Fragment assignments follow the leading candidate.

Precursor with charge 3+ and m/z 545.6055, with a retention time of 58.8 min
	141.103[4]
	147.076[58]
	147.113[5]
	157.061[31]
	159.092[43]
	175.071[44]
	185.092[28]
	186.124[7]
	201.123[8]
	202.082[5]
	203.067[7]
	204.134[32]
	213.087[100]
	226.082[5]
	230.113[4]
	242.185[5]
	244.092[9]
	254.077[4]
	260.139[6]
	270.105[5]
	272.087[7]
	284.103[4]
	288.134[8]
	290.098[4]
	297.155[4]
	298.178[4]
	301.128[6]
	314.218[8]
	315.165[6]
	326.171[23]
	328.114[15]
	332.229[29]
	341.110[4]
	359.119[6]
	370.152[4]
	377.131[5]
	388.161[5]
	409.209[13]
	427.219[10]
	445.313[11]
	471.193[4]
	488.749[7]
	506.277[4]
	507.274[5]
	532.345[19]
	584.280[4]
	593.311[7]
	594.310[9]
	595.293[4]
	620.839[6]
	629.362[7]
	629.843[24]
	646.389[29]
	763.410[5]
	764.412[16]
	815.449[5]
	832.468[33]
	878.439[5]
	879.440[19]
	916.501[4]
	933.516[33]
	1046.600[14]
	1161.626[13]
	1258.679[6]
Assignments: 147.076 a_2, 147.113 y_1, 157.061 b_2-H2O, 159.092 immonium W, 175.071 b_2, 185.092 DP-CO internal, 186.124 y_2-H2O, 201.123 SL internal, 202.082 NS internal, 203.067 SD internal, 204.134 y_2, 213.087 DP internal, 242.185 LK internal, 244.092 b_3-H2O, 260.139 TW-CO internal, 272.087 SSD-H2O internal, 288.134 TW internal, 290.098 SSD internal, 297.155 NSL-H2O internal, 301.128 WN internal, 314.218 y_3-H2O, 315.165 NSL internal, 326.171 PDL internal, 328.114 DPD internal, 332.229 y_3, 359.119 b_4-H2O, 370.152 WNS-H2O internal, 377.131 b_4, 388.161 WNS internal, 427.219 PDLT internal, 445.313 y_4, 532.345 y_5, 620.839 y_11-H2O++, 629.362 y_6-NH3, 629.843 y_11++, 646.389 y_6, 815.449 y_7-NH3, 832.468 y_7, 933.516 y_8, 1046.600 y_9, 1161.626 y_10, 1258.679 y_11
Proposed sequence: SSSDPDLTWNSLKGK 99%
Chemical formula: C70H111N19O26
Calculated mass: 1633.7948 Da
Intensity explained: 84%
Measured neutral mass: 1633.795 Da
Stretches of unproven order: S3-D4

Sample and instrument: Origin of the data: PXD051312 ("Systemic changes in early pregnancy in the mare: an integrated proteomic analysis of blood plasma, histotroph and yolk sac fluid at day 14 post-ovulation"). The sample comes from Equus caballus. The protein sample was treated with trypsin for digestion. Spectra were acquired by HCD fragmentation.